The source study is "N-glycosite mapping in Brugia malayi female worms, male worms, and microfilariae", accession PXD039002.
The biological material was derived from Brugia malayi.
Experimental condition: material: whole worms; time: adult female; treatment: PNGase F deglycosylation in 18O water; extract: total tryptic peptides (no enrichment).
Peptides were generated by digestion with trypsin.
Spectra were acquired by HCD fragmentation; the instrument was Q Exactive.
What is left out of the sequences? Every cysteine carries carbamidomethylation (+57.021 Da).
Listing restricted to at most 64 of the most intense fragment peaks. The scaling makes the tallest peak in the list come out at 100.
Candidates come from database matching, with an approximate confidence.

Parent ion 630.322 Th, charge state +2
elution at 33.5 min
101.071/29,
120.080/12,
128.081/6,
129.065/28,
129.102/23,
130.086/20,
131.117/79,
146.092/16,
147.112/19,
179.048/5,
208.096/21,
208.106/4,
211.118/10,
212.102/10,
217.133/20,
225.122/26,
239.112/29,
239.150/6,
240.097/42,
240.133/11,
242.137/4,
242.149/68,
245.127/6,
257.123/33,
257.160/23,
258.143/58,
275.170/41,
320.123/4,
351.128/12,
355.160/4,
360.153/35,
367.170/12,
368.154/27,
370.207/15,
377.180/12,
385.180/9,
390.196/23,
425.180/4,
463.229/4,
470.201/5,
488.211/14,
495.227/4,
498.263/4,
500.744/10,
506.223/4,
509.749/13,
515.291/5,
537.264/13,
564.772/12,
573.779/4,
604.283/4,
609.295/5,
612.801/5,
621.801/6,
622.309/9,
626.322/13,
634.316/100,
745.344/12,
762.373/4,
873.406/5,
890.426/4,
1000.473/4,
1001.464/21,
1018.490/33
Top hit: LQQQQPFDQK, 0.99
PTMs: none
Calculated mass: 1258.6306 Da
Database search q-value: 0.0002
Precursor neutral mass: 1258.629 Da
Residues whose order the peaks leave open: none
Explained peaks:
y1: 147.112
y2: 275.170
y3: 390.196
y4: 537.264
y5: 634.316
y6: 762.373
y7: 890.426
y8: 1018.490
y8(2+): 509.749
y9(2+): 573.779
b2: 242.149
b3: 370.207
b4: 498.263
b5: 626.322
y1-H2O: 129.102
y1-NH3: 130.086
y2-H2O: 257.160
y2-NH3: 258.143
y6-NH3: 745.344
y7-NH3: 873.406
y8-H2O: 1000.473
y8-NH3: 1001.464
y8-H2O(2+): 500.744
y9-H2O(2+): 564.772
b2-NH3: 225.122
b5-NH3: 609.295
p-NH3(2+): 621.801
internal-PF-CO: 217.133
internal-PF: 245.127
internal-QQ: 257.123
internal-PFD: 360.153
internal-QQQ: 385.180
internal-QPFD: 488.211
immonium Q: 101.071
immonium F: 120.080